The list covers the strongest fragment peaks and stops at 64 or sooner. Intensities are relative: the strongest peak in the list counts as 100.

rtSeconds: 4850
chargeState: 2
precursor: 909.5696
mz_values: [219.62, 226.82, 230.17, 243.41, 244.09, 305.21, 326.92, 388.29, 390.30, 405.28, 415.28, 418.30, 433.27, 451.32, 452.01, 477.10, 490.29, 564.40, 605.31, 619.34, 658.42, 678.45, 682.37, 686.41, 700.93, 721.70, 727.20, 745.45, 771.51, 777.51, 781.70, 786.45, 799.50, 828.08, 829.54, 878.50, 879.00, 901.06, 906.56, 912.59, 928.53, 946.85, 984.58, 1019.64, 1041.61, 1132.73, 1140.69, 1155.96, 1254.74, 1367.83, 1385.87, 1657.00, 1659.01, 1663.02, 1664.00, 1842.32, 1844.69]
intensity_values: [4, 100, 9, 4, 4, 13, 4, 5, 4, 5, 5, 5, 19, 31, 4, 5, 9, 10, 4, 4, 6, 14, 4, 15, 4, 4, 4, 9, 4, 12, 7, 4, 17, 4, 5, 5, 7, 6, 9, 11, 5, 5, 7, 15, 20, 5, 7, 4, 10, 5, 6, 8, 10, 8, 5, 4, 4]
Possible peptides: {"[+304.2071]-QGPVILEVNLK[+304.2071]": "99%"}
Calculated monoisotopic mass: 1817.1272 Da; Precursor mass error: -1.4 ppm; Cleavages seen: 9 of 10; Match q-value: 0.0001; From protein: Thioesterase (Bd3102, Q6MIP9); Organism: Bdellovibrio bacteriovorus; Neutral mass: 1817.125 Da
Fragment ions:
305.21 → tag ion
405.28 → a1
433.27 → b1
451.32 → y1
490.29 → b2
564.40 → y2
658.42 → a4
678.45 → y3
686.41 → b4
777.51 → y4
799.50 → b5
901.06 → p-NH3++
906.56 → y5
912.59 → b6
1019.64 → y6
1041.61 → b7
1132.73 → y7
1140.69 → b8
1254.74 → b9
1367.83 → b10
1385.87 → y10

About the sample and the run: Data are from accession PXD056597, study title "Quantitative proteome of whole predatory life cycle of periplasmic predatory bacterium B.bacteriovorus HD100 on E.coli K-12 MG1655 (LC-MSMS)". Taxonomy: Bdellovibrio bacteriovorus HD100. Recorded for this sample: strain: HD100 and K-12 MG1655; material: cell pellet; genotype: wild type; medium: Ca/HEPES buffer. Digested with trypsin. Acquired on Orbitrap Fusion Lumos.